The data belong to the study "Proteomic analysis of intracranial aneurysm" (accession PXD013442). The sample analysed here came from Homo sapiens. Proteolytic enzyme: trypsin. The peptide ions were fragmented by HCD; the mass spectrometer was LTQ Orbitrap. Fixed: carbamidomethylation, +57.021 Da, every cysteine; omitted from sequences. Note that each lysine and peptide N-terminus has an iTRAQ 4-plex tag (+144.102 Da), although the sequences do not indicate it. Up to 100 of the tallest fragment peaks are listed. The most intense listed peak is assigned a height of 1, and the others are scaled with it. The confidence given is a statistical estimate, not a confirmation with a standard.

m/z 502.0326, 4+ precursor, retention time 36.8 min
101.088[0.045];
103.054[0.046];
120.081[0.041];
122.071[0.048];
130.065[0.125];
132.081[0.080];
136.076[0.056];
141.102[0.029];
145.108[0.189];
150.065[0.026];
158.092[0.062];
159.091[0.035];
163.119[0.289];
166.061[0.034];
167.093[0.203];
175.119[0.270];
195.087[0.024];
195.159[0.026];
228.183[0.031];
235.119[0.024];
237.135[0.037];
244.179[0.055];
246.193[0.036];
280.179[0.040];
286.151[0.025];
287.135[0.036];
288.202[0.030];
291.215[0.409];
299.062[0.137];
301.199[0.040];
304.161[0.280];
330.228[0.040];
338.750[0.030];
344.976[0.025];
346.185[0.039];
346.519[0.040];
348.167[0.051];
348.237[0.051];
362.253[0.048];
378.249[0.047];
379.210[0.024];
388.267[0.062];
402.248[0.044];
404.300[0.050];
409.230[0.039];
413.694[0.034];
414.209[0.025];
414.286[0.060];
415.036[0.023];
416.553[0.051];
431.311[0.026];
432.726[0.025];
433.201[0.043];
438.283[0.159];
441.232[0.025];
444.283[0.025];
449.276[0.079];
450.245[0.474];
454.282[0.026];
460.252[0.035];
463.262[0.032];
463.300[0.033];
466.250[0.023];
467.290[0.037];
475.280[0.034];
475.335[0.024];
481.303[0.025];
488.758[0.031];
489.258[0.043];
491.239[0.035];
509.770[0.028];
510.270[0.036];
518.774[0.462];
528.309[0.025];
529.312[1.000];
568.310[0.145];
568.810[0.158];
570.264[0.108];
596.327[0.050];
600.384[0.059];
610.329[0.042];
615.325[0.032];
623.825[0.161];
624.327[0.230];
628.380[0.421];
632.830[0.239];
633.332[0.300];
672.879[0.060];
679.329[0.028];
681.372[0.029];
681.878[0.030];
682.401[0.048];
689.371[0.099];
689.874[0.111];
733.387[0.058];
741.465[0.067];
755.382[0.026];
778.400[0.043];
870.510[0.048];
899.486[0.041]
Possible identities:
  VLGDVIEVHGKHEER (99%)
Precursor error: +0.8 ppm
Bonds covered: 12 of 14
Taxon: Homo sapiens
Matched peaks: 145.108 (cleaved tag), 158.092 (y1-NH3), 167.093 (internal HG-CO), 175.119 (y1), 195.087 (internal HG), 237.135 (internal VH), 244.179 (b1), 286.151 (y2-H2O), 287.135 (y2-NH3), 304.161 (y2), 330.228 (internal GK), 346.185 (y7^3+), 346.519 (y7^3+ isotope), 379.210 (y8^3+), 414.286 (b3), 433.201 (y3), 450.245 (y6^2+), 509.770 (y7-H2O^2+), 510.270 (y7-NH3^2+), 518.774 (y7^2+), 529.312 (b4), 568.310 (y8^2+), 568.810 (y8^2+ isotope), 570.264 (y4), 596.327 (internal GKHE), 600.384 (a5), 623.825 (y9-H2O^2+), 624.327 (y9-NH3^2+), 628.380 (b5), 632.830 (y9^2+), 633.332 (y9^2+ isotope), 689.371 (y10^2+), 689.874 (y10^2+ isotope), 741.465 (b6), 870.510 (b7), 899.486 (y6)